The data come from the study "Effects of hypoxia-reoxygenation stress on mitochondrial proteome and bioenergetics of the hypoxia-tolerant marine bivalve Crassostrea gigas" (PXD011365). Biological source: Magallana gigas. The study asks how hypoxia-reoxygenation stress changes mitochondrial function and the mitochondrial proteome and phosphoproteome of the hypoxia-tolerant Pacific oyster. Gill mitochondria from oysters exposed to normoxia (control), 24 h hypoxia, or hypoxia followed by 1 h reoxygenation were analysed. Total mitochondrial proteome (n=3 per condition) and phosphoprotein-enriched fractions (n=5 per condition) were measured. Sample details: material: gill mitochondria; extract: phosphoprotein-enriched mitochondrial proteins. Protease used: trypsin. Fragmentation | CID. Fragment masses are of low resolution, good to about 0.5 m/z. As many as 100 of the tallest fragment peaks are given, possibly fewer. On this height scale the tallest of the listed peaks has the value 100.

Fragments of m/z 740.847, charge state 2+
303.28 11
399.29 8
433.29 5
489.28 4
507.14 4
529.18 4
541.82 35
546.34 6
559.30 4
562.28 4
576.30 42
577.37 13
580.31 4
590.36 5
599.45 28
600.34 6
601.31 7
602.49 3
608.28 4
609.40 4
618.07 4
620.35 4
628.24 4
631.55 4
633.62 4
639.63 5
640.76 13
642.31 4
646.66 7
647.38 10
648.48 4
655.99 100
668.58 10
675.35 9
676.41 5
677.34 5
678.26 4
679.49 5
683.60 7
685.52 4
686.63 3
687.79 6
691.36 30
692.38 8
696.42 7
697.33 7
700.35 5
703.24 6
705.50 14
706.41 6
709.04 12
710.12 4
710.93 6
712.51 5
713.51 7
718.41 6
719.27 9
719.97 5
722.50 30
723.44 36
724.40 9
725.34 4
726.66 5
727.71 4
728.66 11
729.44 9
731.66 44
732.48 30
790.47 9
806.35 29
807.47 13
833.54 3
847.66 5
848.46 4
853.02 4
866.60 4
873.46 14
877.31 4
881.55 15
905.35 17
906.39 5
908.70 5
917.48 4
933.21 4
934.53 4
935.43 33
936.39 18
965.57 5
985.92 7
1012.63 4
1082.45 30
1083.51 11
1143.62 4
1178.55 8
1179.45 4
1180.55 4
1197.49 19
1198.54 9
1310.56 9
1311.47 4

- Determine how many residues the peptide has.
  13 amino acid residues.

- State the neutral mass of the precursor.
  1479.679 Da, i.e. (m/z − 1.00728) × 2.

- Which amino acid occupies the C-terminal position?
  Arginine (R)

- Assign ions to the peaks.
  303.28 -> y2 | 489.28 -> y4 | 576.30 -> y5 | 691.36 -> y6 | 806.35 -> y7 | 935.43 -> y8 | 1082.45 -> y9 | 541.82 -> y9++ | 1197.49 -> y10 | 599.45 -> y10++ | 1310.56 -> y11 | 655.99 -> y11++ | 705.50 -> y12++ | 399.29 -> b4 | 546.34 -> b5 | 675.35 -> b6 | 790.47 -> b7 | 905.35 -> b8 | 1178.55 -> b11 | 559.30 -> y5-NH3 | 917.48 -> y8-H2O | 731.66 -> precursor-H2O++ | 577.37 -> y5 iso1 | 676.41 -> b6 iso1 | 692.38 -> y6 iso1 | 807.47 -> y7 iso1 | 906.39 -> b8 iso1 | 936.39 -> y8 iso1 | 1083.51 -> y9 iso1 | 1198.54 -> y10 iso1 | 1311.47 -> y11 iso1

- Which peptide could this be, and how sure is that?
  AVLDFEDDSGEKR [0.99]

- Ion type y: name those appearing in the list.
  y2, y4, y5, y6, y7, y8, y9, y10, y11 and y12.

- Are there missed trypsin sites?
  1 found, after K12.

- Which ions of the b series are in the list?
  b4, b5, b6, b7, b8 and b11.

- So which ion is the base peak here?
  What appears at m/z 655.99 is y11++, namely the last 11 residues (LDFEDDSGEKR), charge 2+.